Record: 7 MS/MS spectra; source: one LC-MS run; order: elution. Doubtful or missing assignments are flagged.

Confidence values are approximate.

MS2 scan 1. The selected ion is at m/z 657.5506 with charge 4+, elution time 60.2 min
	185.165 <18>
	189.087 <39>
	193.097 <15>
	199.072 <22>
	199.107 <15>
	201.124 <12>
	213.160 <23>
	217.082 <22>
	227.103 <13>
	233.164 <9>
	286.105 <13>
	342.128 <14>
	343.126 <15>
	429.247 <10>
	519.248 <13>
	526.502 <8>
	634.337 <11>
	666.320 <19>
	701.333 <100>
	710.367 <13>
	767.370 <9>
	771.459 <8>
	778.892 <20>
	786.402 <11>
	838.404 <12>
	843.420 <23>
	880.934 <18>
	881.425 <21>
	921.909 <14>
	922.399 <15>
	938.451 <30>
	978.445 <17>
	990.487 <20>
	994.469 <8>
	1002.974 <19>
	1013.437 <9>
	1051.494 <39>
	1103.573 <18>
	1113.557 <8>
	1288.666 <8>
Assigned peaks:
189.087	a2
199.072	b2-H2O
199.107	int PE-CO
217.082	b2
227.103	int PE
286.105	b3-H2O
342.128	int PED
343.126	b4-H2O
701.333	y18 3+
710.367	y12 2+
778.892	y13 2+
843.420	y14-H2O 2+
880.934	y15 2+
938.451	y16 2+
994.469	y17-NH3 2+
1002.974	y17 2+
1051.494	y18 2+
1288.666	y11
Top hit: DTSGYPEDGFHMEEALTREEALK as its M+2 isotope 90%
Calculated mass: 2624.1701 Da; Matched intensity: 59%; Order not shown by the fragments: D1-T2, S3-Y5, G9-F10, E13-K23

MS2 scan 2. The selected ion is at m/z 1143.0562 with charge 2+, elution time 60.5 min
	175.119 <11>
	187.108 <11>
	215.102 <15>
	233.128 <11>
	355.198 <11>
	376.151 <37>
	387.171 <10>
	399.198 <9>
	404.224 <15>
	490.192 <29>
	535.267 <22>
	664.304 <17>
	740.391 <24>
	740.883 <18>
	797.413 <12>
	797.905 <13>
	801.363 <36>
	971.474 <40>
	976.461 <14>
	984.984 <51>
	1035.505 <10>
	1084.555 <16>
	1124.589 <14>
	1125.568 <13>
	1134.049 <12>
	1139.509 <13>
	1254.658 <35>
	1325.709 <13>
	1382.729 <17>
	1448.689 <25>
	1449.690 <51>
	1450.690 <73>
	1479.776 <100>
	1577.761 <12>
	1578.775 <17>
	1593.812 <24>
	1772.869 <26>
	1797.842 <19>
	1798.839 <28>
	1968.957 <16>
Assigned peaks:
175.119	y1
187.108	a2
215.102	b2
376.151	int PYD
404.224	y4
490.192	int PYDN
535.267	y5
664.304	y6
740.391	y15 2+
797.413	y16 2+
801.363	y7
971.474	y9
976.461	y19-NH3 2+
984.984	y19 2+
1035.505	y20 2+
1084.555	y10
1134.049	precursor-NH3 2+
1254.658	y12
1325.709	y13
1382.729	y14
1479.776	y15
1593.812	y16
1968.957	y19
Top hit: DVTPYDNPGALGLGIHEMGTAR as its M+1 isotope 99%
Calculated mass: 2283.0954 Da; Matched intensity: 61%; Order not shown by the fragments: D1-V2, P4-D6, L11-G12, G14-I15, G19-A21

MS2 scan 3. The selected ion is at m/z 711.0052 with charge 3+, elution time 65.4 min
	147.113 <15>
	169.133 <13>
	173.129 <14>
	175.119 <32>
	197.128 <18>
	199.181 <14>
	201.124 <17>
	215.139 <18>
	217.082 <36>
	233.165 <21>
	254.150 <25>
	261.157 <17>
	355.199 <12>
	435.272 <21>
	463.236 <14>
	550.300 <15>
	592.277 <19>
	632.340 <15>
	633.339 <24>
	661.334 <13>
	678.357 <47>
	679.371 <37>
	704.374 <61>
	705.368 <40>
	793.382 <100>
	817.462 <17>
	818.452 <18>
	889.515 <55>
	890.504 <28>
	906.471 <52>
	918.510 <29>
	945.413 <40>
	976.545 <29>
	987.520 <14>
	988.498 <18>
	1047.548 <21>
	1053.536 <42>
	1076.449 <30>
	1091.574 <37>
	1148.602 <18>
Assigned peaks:
173.129	a2
175.119	y1
201.124	b2
435.272	y3
463.236	int AMFI
550.300	y4
661.334	y5-NH3
678.357	y5
793.382	y6
906.471	y7
945.413	b9
1053.536	y8
1076.449	b10
Top hit: LSEKGDDEAMFIDQDFLR as its M+2 isotope 99%
Calculated mass: 2127.9783 Da; Matched intensity: 39%; Order not shown by the fragments: L1-S2, E3-A9, F16-L17

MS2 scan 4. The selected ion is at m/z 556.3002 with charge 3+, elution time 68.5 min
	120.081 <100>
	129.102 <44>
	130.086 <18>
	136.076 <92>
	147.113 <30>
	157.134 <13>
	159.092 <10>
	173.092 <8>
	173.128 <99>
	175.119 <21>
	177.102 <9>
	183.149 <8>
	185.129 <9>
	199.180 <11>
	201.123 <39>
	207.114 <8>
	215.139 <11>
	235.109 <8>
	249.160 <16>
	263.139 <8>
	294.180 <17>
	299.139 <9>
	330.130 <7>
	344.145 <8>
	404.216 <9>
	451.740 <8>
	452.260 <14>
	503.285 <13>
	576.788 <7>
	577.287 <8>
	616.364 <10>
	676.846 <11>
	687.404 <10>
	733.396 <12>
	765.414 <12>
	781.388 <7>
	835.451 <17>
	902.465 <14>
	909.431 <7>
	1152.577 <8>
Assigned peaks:
120.081	imm(F)
129.102	y1-H2O
130.086	y1-NH3
136.076	imm(Y)
147.113	y1
157.134	int AL-CO
173.128	a2
185.129	int AL
201.123	b2
294.180	y2
451.740	y8 2+
576.788	y10 2+
577.287	y10 2+ M+1
676.846	y12 2+
765.414	y7
902.465	y8
1152.577	y10
Top hit: SILSISYHEASALFK as its M+1 isotope 99%
Calculated mass: 1664.8774 Da; Matched intensity: 69%; Order not shown by the fragments: S1-I2, S4-I5, S6-Y7, E9-L13

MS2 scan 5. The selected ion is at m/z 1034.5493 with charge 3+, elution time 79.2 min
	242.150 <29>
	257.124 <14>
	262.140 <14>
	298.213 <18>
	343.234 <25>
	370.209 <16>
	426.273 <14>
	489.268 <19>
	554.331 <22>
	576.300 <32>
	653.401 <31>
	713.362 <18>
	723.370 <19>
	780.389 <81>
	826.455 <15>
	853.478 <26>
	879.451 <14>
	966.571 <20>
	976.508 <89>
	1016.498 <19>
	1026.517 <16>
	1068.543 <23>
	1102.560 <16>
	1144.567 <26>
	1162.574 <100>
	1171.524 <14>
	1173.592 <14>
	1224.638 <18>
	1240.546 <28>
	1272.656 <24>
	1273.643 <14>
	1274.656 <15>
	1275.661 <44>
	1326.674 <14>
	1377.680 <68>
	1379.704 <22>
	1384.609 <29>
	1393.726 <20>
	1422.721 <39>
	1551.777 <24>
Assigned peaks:
242.150	int LQ
257.124	int QQ
262.140	y2
298.213	b3
370.209	int LQQ
426.273	b4
489.268	y4
554.331	b5
576.300	y5
653.401	b6
723.370	y6
780.389	y7
853.478	b8
879.451	y8
966.571	b9
976.508	y9
1016.498	y10-NH3
1068.543	y20 2+
1144.567	y11-H2O
1162.574	y11
1274.656	y24 2+
1275.661	y12
1422.721	y13
1551.777	y14
Top hit: ALLQQVAEIGKNN[Deamidated]GLEFLEGPVGFSNLDK 60% or ALLQQVAEIGKNNGLEFLEGPVGFSNLDK as its M+1 isotope 15% or ALLQQVAEIGKN[Deamidated]NGLEFLEGPVGFSNLDK 10%
The extra dalton could be deamidation or an isotope peak.

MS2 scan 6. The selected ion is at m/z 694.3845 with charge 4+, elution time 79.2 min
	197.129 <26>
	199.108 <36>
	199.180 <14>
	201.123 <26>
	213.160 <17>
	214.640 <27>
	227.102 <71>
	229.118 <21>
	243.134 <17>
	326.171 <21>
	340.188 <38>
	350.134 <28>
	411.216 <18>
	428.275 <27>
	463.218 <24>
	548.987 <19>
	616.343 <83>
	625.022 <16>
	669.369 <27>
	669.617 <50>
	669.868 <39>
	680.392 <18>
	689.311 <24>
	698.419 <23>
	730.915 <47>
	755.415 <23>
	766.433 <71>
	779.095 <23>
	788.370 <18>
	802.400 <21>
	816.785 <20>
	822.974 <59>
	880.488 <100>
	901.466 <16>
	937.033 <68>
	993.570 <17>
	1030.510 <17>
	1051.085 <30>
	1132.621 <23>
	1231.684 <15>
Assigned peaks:
197.129	b2
199.108	int PT
201.123	int DI-CO
214.640	y3 2+
227.102	int PE
229.118	int DI
243.134	int EL
326.171	b3
340.188	int PEL
350.134	int AYD
428.275	y3
463.218	int LAYD
548.987	y14 3+
616.343	y10 2+
625.022	y16 3+
669.369	y23 4+
669.617	y23 4+ M+1
669.868	y23 4+ M+2
680.392	y11 2+
689.311	int PELAYD
730.915	y12 2+
755.415	y19 3+
766.433	y13 2+
779.095	y20 3+
816.785	y21 3+
822.974	y14 2+
880.488	y15 2+
901.466	b8
937.033	y16 2+
993.570	y17 2+
1051.085	y18 2+
1132.621	y19 2+
1231.684	y10
Top hit: VPELAYDIIDLATKPTTIIYDRPR as its M+1 isotope 99%
Calculated mass: 2772.5062 Da; Matched intensity: 90%; Order not shown by the fragments: P15-D21, R22-R24

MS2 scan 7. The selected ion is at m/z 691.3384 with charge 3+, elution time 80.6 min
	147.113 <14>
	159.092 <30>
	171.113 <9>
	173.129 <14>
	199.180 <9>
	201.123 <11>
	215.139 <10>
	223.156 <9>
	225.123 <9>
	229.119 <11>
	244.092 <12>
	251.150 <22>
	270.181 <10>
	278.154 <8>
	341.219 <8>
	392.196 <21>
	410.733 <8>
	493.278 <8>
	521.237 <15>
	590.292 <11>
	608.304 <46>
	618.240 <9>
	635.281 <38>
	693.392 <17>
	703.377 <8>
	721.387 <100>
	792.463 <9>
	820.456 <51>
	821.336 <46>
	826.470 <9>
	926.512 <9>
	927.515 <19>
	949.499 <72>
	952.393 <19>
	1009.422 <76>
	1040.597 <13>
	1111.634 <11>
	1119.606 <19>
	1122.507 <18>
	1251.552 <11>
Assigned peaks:
147.113	y1
159.092	imm(W)
171.113	int LG
201.123	int DL-CO
223.156	a2
229.119	int DL
244.092	int NE
251.150	b2
278.154	y2
392.196	y3
410.733	b7 2+
493.278	b4
521.237	y4
590.292	b5-H2O
608.304	b5
635.281	y5
693.392	a6
703.377	b6-H2O
721.387	b6
792.463	a7
820.456	b7
949.499	b8
952.393	y7
1009.422	y8
1119.606	b10
1122.507	y9
1251.552	y10
Top hit: HLLEDLVELGMWNENMK as its M+1 isotope 99%
Calculated mass: 2069.9914 Da; Matched intensity: 79%; Order not shown by the fragments: H1-L2, L3-E4, M11-W12

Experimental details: The sample was sourced from Maribacter sp. MAR_2009_72. The study asks how particle-associated Maribacter strains degrade laminarin without a canonical polysaccharide utilization locus. Maribacter sp. MAR_2009_72 was grown on limiting casamino acids alone or with added laminarin, glucose or galactose, in triplicate cultures, and whole-cell proteomes were compared. Conditions of this sample: strain: MAR_2009_72 (DSM 29384); material: cells; medium: HaHa_100V with 0.3 g/L casamino acids; treatment: galactose; dose: 2 g/L; time: harvest at OD600 0.25. The digest was prepared with trypsin. For these measurements the instrument was Q Exactive HF and fragmentation was done by HCD.